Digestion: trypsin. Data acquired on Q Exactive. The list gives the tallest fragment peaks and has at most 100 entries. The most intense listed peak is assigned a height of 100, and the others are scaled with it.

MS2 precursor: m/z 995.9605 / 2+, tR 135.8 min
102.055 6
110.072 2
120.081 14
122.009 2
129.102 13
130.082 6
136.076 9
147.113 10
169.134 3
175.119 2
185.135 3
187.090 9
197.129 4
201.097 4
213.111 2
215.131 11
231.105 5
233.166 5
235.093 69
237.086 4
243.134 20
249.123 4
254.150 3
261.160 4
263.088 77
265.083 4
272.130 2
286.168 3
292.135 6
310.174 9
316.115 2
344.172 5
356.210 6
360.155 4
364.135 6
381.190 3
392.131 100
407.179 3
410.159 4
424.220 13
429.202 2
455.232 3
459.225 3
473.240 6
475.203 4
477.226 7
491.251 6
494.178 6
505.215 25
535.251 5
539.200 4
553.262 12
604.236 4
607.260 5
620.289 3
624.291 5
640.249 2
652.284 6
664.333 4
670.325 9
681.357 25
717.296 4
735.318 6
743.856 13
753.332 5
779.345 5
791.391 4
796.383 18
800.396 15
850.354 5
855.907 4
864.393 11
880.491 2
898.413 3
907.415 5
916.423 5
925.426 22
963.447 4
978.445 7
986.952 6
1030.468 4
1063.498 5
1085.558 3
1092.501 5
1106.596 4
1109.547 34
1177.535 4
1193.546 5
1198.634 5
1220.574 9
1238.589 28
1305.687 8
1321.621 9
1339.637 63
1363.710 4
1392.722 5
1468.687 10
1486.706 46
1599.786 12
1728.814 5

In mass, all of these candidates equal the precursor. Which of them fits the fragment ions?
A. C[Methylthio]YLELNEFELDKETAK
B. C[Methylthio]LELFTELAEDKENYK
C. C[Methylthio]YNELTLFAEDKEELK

The answer is C[Methylthio]LELFTELAEDKENYK, option B. b and y ions that find a matching peak: 1 for A, 20 for B and 1 for C.

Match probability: 99%
Identified fragments: 102.055 (E immonium), 120.081 (F immonium), 122.009 (a1), 129.102 (y1-18), 136.076 (Y immonium), 147.113 (y1), 233.166 (int LF-28), 235.093 (a2), 243.134 (int LE), 249.123 (int FT), 261.160 (int LF), 263.088 (b2), 310.174 (y2), 316.115 (int AED), 364.135 (a3), 392.131 (b3), 424.220 (y3), 491.251 (int ELFT), 505.215 (b4), 535.251 (y4-18), 553.262 (y4), 624.291 (a5), 652.284 (b5), 664.333 (y5-17), 670.325 (y11^2), 681.357 (y5), 735.318 (b6-18), 743.856 (y12^2), 753.332 (b6), 791.391 (y13-18^2), 796.383 (y6), 800.396 (y13^2), 855.907 (y14-18^2), 907.415 (y7-18), 925.426 (y7), 978.445 (y8-18), 986.952 (parent-18^2), 1109.547 (y9), 1177.535 (b10-18), 1220.574 (y10-18), 1238.589 (y10), 1321.621 (y11-18), 1339.637 (y11), 1468.687 (y12-18), 1486.706 (y12), 1599.786 (y13)